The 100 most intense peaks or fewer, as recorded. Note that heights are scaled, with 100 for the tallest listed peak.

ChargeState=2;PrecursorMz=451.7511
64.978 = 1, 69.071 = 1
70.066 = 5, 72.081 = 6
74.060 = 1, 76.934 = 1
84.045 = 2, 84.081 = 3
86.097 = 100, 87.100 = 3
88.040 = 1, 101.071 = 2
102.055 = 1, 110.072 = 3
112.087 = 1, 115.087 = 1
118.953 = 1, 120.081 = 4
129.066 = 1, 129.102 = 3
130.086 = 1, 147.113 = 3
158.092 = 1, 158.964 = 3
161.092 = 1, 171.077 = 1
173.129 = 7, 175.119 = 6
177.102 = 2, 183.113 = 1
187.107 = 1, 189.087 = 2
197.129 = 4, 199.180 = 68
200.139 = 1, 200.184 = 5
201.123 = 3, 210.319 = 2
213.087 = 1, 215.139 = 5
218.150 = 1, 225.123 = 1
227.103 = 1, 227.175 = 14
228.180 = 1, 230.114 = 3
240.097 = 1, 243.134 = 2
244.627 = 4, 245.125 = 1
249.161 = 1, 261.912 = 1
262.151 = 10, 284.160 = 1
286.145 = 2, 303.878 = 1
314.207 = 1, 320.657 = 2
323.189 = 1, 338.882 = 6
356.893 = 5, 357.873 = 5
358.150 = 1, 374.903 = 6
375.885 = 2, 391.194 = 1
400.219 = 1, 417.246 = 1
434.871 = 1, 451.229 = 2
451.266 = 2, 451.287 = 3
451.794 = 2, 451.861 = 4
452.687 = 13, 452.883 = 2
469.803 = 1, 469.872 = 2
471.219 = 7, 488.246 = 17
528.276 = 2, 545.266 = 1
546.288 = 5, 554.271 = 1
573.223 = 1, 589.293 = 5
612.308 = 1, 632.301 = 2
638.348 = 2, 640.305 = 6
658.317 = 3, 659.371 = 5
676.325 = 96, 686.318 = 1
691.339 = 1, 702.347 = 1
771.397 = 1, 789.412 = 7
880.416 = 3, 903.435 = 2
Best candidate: LISTPESR
How sure: very strong, 99%
Modifications: none | Molecular formula: C38H67N11O14 | Monoisotopic mass: 901.4869 Da | Explained intensity: 71% | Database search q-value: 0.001 | Source protein: 30S ribosomal protein S3ae (rps3ae, A0A060HH27) | Location: 209-216
Fragment ions: 70.066 immonium P, 74.060 immonium T, 84.045 immonium E-H2O, 86.097 immonium L/I, 87.100 immonium L/I+i, 102.055 immonium E, 112.087 immonium R-NH3, 158.092 y(1)-NH3, 161.092 ST-CO internal, 171.077 ST-H2O internal, 173.129 IS-CO internal, 175.119 y(1), 183.113 IS-H2O internal, 189.087 ST internal, 199.180 a(2), 200.184 a(2)+i, 201.123 IS internal, 227.103 PE internal, 227.175 b(2), 228.180 b(2)+i, 244.627 y(4)(2+), 245.125 y(2)-NH3, 262.151 y(2), 286.145 y(5)-H2O(2+), 314.207 b(3), 391.194 y(3), 471.219 y(4)-NH3, 488.246 y(4), 589.293 y(5), 658.317 y(6)-H2O, 676.325 y(6), 771.397 y(7)-H2O, 789.412 y(7)

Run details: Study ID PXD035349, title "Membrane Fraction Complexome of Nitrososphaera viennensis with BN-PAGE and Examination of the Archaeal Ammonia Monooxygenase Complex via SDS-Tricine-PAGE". organism=Nitrososphaera viennensis EN76. Experimental condition: strain: EN76; material: membrane fraction; medium: freshwater medium with ammonium chloride and pyruvate; setting: continuous bioreactor culture; extract: n-dodecyl-beta-D-maltoside solubilised membrane proteins, gel bands. Digested with trypsin. The measurements were made on Q Exactive HF. The peak lists were processed by MaxQuant, which moves fragments of known charge to their 1+ m/z.